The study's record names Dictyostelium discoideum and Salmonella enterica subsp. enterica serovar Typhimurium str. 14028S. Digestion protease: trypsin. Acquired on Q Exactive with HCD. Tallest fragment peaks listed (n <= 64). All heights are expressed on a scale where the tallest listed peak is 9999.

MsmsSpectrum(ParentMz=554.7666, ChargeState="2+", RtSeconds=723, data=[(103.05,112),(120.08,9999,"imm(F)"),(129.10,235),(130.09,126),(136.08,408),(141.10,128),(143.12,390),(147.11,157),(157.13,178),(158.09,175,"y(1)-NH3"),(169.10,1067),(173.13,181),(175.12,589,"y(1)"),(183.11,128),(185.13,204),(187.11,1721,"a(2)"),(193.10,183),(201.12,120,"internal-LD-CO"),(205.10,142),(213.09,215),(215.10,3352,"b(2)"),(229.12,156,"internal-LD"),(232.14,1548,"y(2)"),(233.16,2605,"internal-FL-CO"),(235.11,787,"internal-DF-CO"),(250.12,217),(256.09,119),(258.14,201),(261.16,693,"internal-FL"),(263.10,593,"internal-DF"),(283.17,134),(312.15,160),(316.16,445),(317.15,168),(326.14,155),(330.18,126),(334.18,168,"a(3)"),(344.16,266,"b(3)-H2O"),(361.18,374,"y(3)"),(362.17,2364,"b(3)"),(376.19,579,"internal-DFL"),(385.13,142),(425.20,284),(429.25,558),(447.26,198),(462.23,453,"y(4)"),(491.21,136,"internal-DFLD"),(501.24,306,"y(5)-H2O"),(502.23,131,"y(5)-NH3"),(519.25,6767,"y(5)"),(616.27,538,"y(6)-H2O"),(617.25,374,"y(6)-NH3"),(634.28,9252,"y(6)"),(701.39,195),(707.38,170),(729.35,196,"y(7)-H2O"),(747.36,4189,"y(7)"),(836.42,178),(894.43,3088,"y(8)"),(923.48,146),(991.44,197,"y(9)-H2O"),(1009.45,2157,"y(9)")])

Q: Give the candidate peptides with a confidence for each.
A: VDFLDGTEGR - 99%

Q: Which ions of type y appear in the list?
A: y1, y2, y3, y4, y5, y6, y7, y8 and y9.